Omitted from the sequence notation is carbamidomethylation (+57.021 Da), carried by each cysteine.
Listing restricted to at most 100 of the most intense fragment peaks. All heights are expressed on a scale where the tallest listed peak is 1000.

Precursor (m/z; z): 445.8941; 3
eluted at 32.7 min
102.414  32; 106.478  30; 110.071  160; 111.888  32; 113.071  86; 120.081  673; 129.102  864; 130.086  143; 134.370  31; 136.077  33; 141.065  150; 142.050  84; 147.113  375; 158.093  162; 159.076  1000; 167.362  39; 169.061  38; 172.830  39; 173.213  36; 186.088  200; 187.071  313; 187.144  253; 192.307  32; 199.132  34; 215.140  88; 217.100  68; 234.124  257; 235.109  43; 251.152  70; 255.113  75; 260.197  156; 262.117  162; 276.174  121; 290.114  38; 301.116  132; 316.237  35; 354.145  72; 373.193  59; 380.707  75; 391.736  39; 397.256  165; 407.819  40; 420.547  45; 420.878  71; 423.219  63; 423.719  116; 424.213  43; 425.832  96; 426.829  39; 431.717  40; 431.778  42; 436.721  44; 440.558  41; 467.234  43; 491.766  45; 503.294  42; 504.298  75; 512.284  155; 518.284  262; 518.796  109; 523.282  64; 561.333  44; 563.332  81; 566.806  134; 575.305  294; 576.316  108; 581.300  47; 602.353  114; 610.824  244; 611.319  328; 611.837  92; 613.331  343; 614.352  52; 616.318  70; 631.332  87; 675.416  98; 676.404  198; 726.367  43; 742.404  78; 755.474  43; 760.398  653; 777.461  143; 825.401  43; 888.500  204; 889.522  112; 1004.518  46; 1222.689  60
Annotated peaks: 147.113 y1 +K, 260.197 y2 +L, 397.256 y3 +H, 199.132 y3^2+, 512.284 y4 +D, 613.331 y5 +T, 760.398 y6 +F, 380.707 y6^2+, 888.500 y7 +K, 518.284 y8^2+ +F, 575.305 y9^2+ +N, 610.824 y10^2+ +A, 187.071 b2 +N[Deamidated]A, 301.116 b3 +N, 129.102 y1-H2O, 130.086 y1-NH3, 169.061 b2-H2O, 159.076 a2, 158.093 int(AN-CO), 186.088 int(AN), 234.124 int(NF-CO), 251.152 int(HL), 262.117 int(NF), 110.071 imm H, 120.081 imm F
Match: N[Deamidated]ANFKFTDHLK (90%); or NAN[Deamidated]FKFTDHLK (5%)
The doubt is over which residue is modified.
Theoretical neutral mass: 1334.6619 Da
Species: Homo sapiens
Measured neutral mass: 1334.660 Da
Residues whose order the peaks leave open: none

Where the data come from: The biological material was derived from Homo sapiens. Digestion: trypsin. MS2 fragmentation method: HCD.